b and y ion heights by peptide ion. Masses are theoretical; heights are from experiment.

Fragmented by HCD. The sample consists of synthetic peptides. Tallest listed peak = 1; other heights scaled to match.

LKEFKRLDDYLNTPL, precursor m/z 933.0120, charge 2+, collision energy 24
[229.155,0.41] y2 | [242.186,0.02] b2 | [330.202,0.09] y3
[371.229,0.01] b3 | [444.245,0.01] y4 | [557.329,0.01] y5
[646.392,0.01] b5 | [654.851,0.01] b10²⁺ | [711.393,0.04] b11²⁺
[720.393,0.05] y6 | [768.414,0.13] b12²⁺ | [802.493,0.01] b6
[812.422,0.03] y13²⁺ | [818.938,1.00] b13²⁺ | [835.420,0.02] y7
[867.465,0.07] b14²⁺ | [876.470,0.03] y14²⁺ | [1030.604,0.07] b8
[1145.631,0.09] b9 | [1219.632,0.02] y10 | [1308.695,0.02] b10
[1421.779,0.07] b11 | [1535.822,0.06] b12 | [1636.869,0.10] b13

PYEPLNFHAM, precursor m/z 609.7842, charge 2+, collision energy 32
[150.058,0.07] y1 | [221.095,0.03] y2 | [261.123,1.00] b2
[358.154,0.48] y3 | [390.166,0.59] b3 | [415.205,0.09] y7²⁺
[487.219,0.04] b4 | [499.740,0.13] b8²⁺ | [505.223,0.14] y4
[619.266,0.20] y5 | [714.346,0.06] b6 | [732.350,0.07] y6
[829.403,0.95] y7 | [861.414,0.14] b7 | [958.445,0.20] y8
[1121.508,0.19] y9

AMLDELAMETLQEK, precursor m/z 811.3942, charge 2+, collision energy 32
[147.113,0.11] y1 | [203.085,0.72] b2 | [276.155,0.13] y2
[316.169,0.10] b3 | [404.214,0.26] y3 | [431.196,0.15] b4
[517.298,0.25] y4 | [560.238,0.17] b5 | [618.346,0.36] y5
[673.323,0.07] b6 | [744.360,0.06] b7 | [747.388,0.35] y6
[878.429,0.68] y7 | [949.466,1.00] y8 | [1062.550,0.41] y9
[1191.593,0.20] y10 | [1306.620,0.38] y11 | [1419.704,0.16] y12

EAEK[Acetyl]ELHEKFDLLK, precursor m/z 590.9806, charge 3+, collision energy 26
[147.113,0.21] y1 | [201.087,0.08] b2 | [260.197,0.03] y2
[373.281,0.10] y3 | [382.239,0.03] y6²⁺ | [446.761,0.04] y7²⁺
[515.290,0.36] y8²⁺ | [571.832,0.44] y9²⁺ | [636.353,0.98] y10²⁺
[721.406,1.00] y11²⁺ | [785.927,0.86] y12²⁺ | [812.914,0.02] b13²⁺
[821.446,0.18] y13²⁺ | [892.514,0.10] y7

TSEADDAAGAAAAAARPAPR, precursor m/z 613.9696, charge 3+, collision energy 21
[189.087,0.39] b2 | [318.130,0.17] b3 | [389.167,0.17] b4
[405.241,0.01] y8²⁺ | [440.759,0.03] y9²⁺ | [476.278,0.07] y10²⁺
[504.194,0.10] b5 | [511.796,0.06] y11²⁺ | [540.307,0.53] y12²⁺
[575.826,0.53] y13²⁺ | [611.344,0.36] y14²⁺ | [619.221,0.07] b6
[668.858,0.41] y15²⁺ | [690.258,0.05] b7 | [726.371,0.77] y16²⁺
[761.295,0.05] b8 | [761.890,0.96] y17²⁺ | [826.411,1.00] y18²⁺
[869.927,0.12] y19²⁺

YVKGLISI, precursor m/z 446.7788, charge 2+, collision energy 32
[132.102,0.71] y1 | [219.134,1.00] y2 | [263.139,0.11] b2
[391.234,0.03] b3 | [448.255,0.11] b4 | [561.340,0.41] b5
[630.419,0.30] y6 | [674.424,0.21] b6 | [729.487,0.06] y7
[761.456,0.09] b7

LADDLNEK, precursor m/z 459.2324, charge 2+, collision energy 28
[147.113,0.09] y1 | [185.128,0.31] b2 | [276.155,0.05] y2
[300.155,0.04] b3 | [390.198,0.13] y3 | [415.182,0.03] b4
[503.282,0.14] y4 | [618.309,0.18] y5 | [733.336,1.00] y6
[804.373,0.80] y7

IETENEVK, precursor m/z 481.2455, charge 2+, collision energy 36
[147.113,0.62] y1 | [243.134,0.44] b2 | [246.181,0.47] y2
[375.224,0.15] y3 | [489.267,0.44] y4 | [618.309,0.22] y5
[719.357,1.00] y6 | [848.400,0.63] y7

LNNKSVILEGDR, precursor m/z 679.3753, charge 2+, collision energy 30
[175.119,0.12] y1 | [228.134,0.09] b2 | [290.146,0.02] y2
[347.167,0.23] y3 | [470.272,0.30] b4 | [476.210,0.21] y4
[508.790,0.05] y9²⁺ | [557.304,0.07] b5 | [565.812,0.32] y10²⁺
[589.294,0.44] y5 | [622.833,0.21] y11²⁺ | [656.373,0.07] b6
[702.378,0.61] y6 | [769.457,0.05] b7 | [801.446,0.43] y7
[882.541,0.03] b8 | [888.479,1.00] y8 | [1011.583,0.02] b9
[1130.616,0.25] y10 | [1244.659,0.03] y11

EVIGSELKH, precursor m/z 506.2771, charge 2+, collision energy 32
[156.077,0.45] y1 | [229.118,0.48] b2 | [284.172,0.16] y2
[307.169,0.06] y5²⁺ | [335.680,0.15] y6²⁺ | [342.202,0.02] b3
[392.222,0.38] y7²⁺ | [397.256,0.09] y3 | [441.756,0.04] y8²⁺
[526.298,0.05] y4 | [613.330,0.18] y5 | [670.352,1.00] y6
[783.436,0.60] y7

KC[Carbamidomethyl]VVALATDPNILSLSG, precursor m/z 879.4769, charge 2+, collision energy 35
[163.071,0.24] y2 | [276.155,0.08] y3 | [289.133,0.08] b2
[363.187,0.03] y4 | [388.201,0.17] b3 | [422.241,0.01] b8²⁺
[476.271,0.04] y5 | [479.755,0.04] b9²⁺ | [487.270,0.27] b4
[528.281,0.18] b10²⁺ | [558.307,0.35] b5 | [585.303,0.18] b11²⁺
[641.845,0.27] b12²⁺ | [671.391,0.66] b6 | [742.428,0.39] b7
[800.451,0.04] y8 | [843.476,0.23] b8 | [958.503,1.00] b9
[1055.555,0.02] b10 | [1169.598,0.65] b11 | [1282.682,0.12] b12
[1395.766,0.03] b13

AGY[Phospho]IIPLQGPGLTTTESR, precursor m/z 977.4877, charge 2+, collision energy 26
[262.151,0.01] y2 | [372.096,0.14] b3 | [485.180,0.53] b4
[492.241,0.02] y4 | [593.289,0.01] y5 | [598.264,0.42] b5
[678.859,0.21] y13²⁺ | [694.337,0.04] y6 | [695.316,0.02] b6
[735.402,0.07] y14²⁺ | [808.400,0.04] b7 | [936.459,0.07] b8
[961.495,0.10] y9 | [993.481,0.03] b9 | [1018.516,0.23] y10
[1146.575,0.06] y11 | [1259.659,0.03] y12 | [1356.712,1.00] y13
[1469.796,0.04] y14

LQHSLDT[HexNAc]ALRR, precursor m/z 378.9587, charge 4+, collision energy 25
[175.119,0.44] y1 | [242.150,1.00] b2 | [378.875,0.17] y8³⁺
[379.209,0.64] b3 | [410.238,0.05] y5²⁺ | [424.562,0.13] y9³⁺
[444.304,0.03] y3 | [467.751,0.23] y6²⁺ | [524.293,0.11] y7²⁺
[567.809,0.32] y8²⁺ | [591.804,0.05] b9²⁺ | [694.352,0.23] b6